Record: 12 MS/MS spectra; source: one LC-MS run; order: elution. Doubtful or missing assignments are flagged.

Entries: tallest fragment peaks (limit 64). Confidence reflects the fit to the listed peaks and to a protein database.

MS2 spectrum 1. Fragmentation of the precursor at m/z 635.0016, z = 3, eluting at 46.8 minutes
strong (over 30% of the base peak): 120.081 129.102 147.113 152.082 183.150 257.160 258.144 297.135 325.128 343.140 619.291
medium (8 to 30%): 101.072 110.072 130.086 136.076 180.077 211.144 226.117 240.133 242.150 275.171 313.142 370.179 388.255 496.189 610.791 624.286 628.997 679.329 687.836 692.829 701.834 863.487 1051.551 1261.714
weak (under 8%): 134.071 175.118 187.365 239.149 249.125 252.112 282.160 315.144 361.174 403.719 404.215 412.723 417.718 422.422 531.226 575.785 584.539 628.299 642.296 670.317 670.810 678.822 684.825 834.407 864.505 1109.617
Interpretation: [Acetyl]-HYGNKPIGMGGTFIIQK - highly likely
Intensity explained: 77%
Peaks accounted for: 101.072 is imm. Q | 110.072 is imm. H | 120.081 is imm. F | 129.102 is y1-H2O | 130.086 is y1-NH3 | 136.076 is imm. Y | 147.113 is y1 | 152.082 is a1 | 180.077 is b1 | 183.150 is PI-CO internal | 211.144 is PI internal | 242.150 is IQ internal | 249.125 is TF internal | 257.160 is y2-H2O | 258.144 is y2-NH3 | 275.171 is y2 | 313.142 is b5-NH3^2 | 315.144 is a2 | 325.128 is b2-H2O | 343.140 is b2 | 361.174 is b6-H2O^2 | 370.179 is b6^2 | 388.255 is y3 | 417.718 is b7-H2O^2 | 496.189 is b4-H2O | 619.291 is b12-H2O^2 | 624.286 is b5-H2O | 628.299 is b12^2 | 628.997 is precursor-H2O^3 | 642.296 is b5 | 692.829 is b13-H2O^2 | 701.834 is b13^2 | 863.487 is y8 | 1051.551 is y10 | 1261.714 is y12

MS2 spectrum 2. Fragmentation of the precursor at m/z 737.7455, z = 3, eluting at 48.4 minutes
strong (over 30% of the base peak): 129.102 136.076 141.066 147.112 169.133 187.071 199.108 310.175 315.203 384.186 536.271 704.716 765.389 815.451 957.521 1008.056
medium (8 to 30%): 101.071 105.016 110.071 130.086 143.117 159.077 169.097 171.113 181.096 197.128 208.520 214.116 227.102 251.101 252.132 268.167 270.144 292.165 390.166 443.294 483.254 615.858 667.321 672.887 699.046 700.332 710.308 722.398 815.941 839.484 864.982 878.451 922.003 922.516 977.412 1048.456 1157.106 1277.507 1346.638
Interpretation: not identified

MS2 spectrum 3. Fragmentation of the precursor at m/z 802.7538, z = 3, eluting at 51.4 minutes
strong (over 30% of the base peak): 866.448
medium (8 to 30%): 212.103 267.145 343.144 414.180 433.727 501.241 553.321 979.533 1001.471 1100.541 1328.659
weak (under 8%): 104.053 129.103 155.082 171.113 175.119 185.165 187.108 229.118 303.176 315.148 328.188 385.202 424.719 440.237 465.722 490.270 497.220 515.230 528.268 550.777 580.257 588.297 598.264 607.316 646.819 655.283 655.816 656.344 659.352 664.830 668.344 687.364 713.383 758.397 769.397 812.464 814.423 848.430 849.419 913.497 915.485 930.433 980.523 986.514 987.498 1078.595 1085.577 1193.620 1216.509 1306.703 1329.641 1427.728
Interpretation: [Delta:H(2)C(2)]-AGGMATTGKEAVLDVIPTDIHQR - highly likely
Intensity explained: 84%
Peaks accounted for: 104.053 is imm. M | 155.082 is b2 | 171.113 is AV internal | 175.119 is y1 | 212.103 is b3 | 229.118 is LD internal | 303.176 is y2 | 315.148 is a4 | 328.188 is VLD internal | 343.144 is b4 | 385.202 is y6^2 | 414.180 is b5 | 424.719 is y7-H2O^2 | 433.727 is y7^2 | 440.237 is y3 | 465.722 is b10^2 | 490.270 is y8^2 | 497.220 is b6-H2O | 501.241 is b11^2 | 515.230 is b6 | 550.777 is b12^2 | 553.321 is y4 | 598.264 is b7-H2O | 607.316 is b13^2 | 655.283 is b8-H2O | 664.830 is b14^2 | 668.344 is y5 | 769.397 is y6 | 848.430 is y7-H2O | 849.419 is y7-NH3 | 866.448 is y7 | 930.433 is b10 | 979.533 is y8 | 1001.471 is b11 | 1078.595 is y9 | 1100.541 is b12 | 1193.620 is y10 | 1306.703 is y11 | 1328.659 is b14 | 1427.728 is b15

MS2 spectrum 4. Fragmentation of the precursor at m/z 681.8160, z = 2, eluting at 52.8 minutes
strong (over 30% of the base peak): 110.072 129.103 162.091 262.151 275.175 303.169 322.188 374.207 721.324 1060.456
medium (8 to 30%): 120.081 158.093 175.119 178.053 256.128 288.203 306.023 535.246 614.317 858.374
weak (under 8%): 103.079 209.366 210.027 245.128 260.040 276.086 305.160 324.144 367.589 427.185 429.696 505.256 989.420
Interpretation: [Delta:H(2)C(2)]-IYAMHWGTDSR - highly likely
Intensity explained: 63%
Peaks accounted for: 110.072 is imm. H | 158.093 is y1-NH3 | 175.119 is y1 | 245.128 is y2-NH3 | 262.151 is y2 | 275.175 is a2 | 303.169 is b2 | 324.144 is HW internal | 374.207 is b3 | 429.696 is y7^2 | 505.256 is b4 | 535.246 is y5 | 721.324 is y6 | 858.374 is y7 | 989.420 is y8 | 1060.456 is y9

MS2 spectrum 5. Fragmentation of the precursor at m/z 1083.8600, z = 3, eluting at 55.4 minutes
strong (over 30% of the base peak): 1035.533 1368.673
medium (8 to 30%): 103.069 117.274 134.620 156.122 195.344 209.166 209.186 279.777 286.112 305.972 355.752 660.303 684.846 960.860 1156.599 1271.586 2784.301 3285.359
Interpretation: NGNPVAENFRM[Oxidation]EEVYLPDNINEGQVQVR selected as M+2 - about even
Peaks accounted for: 286.112 is b3 | 684.846 is y12^2 | 1156.599 is y10 | 1368.673 is y12

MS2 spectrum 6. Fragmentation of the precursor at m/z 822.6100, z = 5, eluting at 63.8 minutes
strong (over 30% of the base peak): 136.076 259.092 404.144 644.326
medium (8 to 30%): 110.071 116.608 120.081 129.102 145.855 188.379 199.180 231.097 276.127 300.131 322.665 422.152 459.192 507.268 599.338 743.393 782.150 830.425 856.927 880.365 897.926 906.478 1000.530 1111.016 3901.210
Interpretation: EEYMLNNAVGSC[Carbamidomethyl]QKPYVALIHGITM[Oxidation]GGGVGLSVHGQFR selected as M+3 - about even; else EEYM[Oxidation]LNNAVGSC[Carbamidomethyl]QKPYVALIHGITMGGGVGLSVHGQFR selected as M+3 - less likely
Localization is not certain.
Peaks accounted for for the leading candidate: 110.071 is imm. H | 120.081 is imm. F | 136.076 is imm. Y | 231.097 is a2 | 259.092 is b2 | 300.131 is NNA internal | 322.665 is y5^2 | 404.144 is b3-H2O | 422.152 is b3 | 507.268 is y4 | 644.326 is y5 | 743.393 is y6 | 830.425 is y7 | 1000.530 is y9

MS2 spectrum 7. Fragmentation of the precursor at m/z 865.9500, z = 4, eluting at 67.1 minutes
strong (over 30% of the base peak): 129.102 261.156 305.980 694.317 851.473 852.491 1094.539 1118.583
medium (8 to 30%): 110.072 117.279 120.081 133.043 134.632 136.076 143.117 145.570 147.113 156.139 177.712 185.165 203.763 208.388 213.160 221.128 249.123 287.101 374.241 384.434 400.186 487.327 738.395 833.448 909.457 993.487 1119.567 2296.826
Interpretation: LKDHMLIPVSM[Oxidation]SELEKVDGLLTC[Carbamidomethyl]C[Carbamidomethyl]SVLINK selected as M+2 - highly likely
Intensity explained: 42%
Peaks accounted for: 110.072 is imm. H | 129.102 is y1-H2O | 133.043 is imm. C(cam) | 147.113 is y1 | 261.156 is y2 | 374.241 is y3 | 487.327 is y4 | 738.395 is b6 | 833.448 is y7 | 851.473 is b7 | 993.487 is y8 | 1094.539 is y9

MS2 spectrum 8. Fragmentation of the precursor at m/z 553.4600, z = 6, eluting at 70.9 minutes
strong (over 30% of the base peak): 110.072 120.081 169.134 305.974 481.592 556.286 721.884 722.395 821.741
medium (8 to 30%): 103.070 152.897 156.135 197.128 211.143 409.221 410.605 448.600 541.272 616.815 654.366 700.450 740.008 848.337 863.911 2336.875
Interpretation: APLVC[Carbamidomethyl]LPVFVSRDPGFDLRLEHTHFFSR selected as M+3 - about even
Peaks accounted for: 110.072 is imm. H | 120.081 is imm. F | 169.134 is PV-CO internal | 197.128 is PV internal | 211.143 is PL internal | 409.221 is y3 | 481.592 is y11^3 | 541.272 is b5 | 556.286 is y4 | 654.366 is b6 | 721.884 is y11^2 | 821.741 is y20^3

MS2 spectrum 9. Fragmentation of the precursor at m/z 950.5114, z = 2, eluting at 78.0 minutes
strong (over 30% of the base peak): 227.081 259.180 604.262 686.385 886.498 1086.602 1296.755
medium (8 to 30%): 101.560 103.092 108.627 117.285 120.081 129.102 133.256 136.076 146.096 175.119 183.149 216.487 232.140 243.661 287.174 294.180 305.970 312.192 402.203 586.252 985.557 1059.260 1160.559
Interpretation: [Delta:H(2)C(2)]-LFDSDPITVTVPVEVSR - highly likely
Intensity explained: 61%
Peaks accounted for: 120.081 is imm. F | 175.119 is y1 | 259.180 is a2 | 287.174 is b2 | 294.180 is PIT-H2O internal | 312.192 is PIT internal | 402.203 is b3 | 586.252 is b5-H2O | 604.262 is b5 | 686.385 is y6 | 886.498 is y8 | 1296.755 is y12

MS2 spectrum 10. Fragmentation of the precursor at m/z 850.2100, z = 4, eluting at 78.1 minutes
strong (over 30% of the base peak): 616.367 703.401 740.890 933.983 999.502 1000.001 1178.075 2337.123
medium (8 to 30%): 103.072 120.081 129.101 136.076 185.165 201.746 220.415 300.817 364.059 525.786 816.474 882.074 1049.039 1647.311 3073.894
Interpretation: KRFPQHTIMAGNVVTGEMVEELILSGADIIK selected as M+1 - highly likely
Intensity explained: 68%
Peaks accounted for: 120.081 is imm. F | 129.101 is y1-H2O | 616.367 is y6 | 703.401 is y7 | 740.890 is b13^2 | 816.474 is y8 | 933.983 is b17^2 | 999.502 is b18^2 | 1000.001 is b18^2 isotope | 1049.039 is b19^2 | 1178.075 is b21^2 | 2337.123 is b21-H2O

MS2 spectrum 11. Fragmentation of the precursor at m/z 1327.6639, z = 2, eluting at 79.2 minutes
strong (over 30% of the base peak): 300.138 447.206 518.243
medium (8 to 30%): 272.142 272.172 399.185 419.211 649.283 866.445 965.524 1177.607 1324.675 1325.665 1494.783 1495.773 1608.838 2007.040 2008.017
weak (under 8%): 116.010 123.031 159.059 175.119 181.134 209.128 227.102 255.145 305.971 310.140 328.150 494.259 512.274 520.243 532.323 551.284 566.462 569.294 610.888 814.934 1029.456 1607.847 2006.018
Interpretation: [Delta:H(2)C(2)]-C[Carbamidomethyl]LFAMPETAIGLFPDVGGGYFLPR - highly likely
Intensity explained: 79%
Peaks accounted for: 159.059 is a1 | 175.119 is y1 | 227.102 is PE internal | 255.145 is y2-NH3 | 272.142 is a2 | 272.172 is y2 | 300.138 is b2 | 310.140 is PET-H2O internal | 328.150 is PET internal | 399.185 is PETA internal | 419.211 is a3 | 447.206 is b3 | 512.274 is PETAI internal | 518.243 is b4 | 532.323 is y4 | 569.294 is PETAIG internal | 649.283 is b5 | 866.445 is y8 | 965.524 is y9 | 1029.456 is b9-H2O | 1177.607 is y11 | 1324.675 is y12 | 1494.783 is y14 | 1607.847 is y15 | 2006.018 is y19

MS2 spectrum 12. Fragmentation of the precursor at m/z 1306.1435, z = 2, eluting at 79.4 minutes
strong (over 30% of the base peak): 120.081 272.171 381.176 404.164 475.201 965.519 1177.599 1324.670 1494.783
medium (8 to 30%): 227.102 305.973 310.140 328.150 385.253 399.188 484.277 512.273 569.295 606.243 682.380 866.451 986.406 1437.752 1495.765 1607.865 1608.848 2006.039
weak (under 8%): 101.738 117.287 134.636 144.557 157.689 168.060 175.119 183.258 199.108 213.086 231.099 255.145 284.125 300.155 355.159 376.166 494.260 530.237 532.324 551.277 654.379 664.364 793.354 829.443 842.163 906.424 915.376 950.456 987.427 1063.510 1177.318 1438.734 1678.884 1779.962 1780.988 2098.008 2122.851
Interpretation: C[Pyro-carbamidomethyl]LFAMPETAIGLFPDVGGGYFLPR - more likely than not
Peaks accounted for: 120.081 is imm. F | 175.119 is y1 | 199.108 is PE-CO internal | 213.086 is PD internal | 227.102 is PE internal | 231.099 is ET internal | 255.145 is y2-NH3 | 272.171 is y2 | 310.140 is PET-H2O internal | 328.150 is PET internal | 376.166 is a3 | 385.253 is y3 | 399.188 is PETA internal | 404.164 is b3 | 475.201 is b4 | 512.273 is PETAI internal | 532.324 is y4 | 569.295 is PETAIG internal | 606.243 is b5 | 866.451 is y8 | 915.376 is b8-H2O | 965.519 is y9 | 986.406 is b9-H2O | 1177.599 is y11 | 1324.670 is y12 | 1437.752 is y13 | 1494.783 is y14 | 1607.865 is y15 | 1678.884 is y16 | 2006.039 is y19

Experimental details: The sample was obtained from Homo sapiens. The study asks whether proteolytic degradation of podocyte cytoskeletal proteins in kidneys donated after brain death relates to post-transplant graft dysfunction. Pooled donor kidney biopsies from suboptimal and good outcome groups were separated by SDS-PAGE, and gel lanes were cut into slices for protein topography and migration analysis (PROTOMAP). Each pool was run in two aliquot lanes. Conditions of this sample: run type: fraction series; material: kidney cortex biopsy, pooled; fraction: gel slice 16. Protein digestion was performed with trypsin. Spectrometer: Q Exactive HF.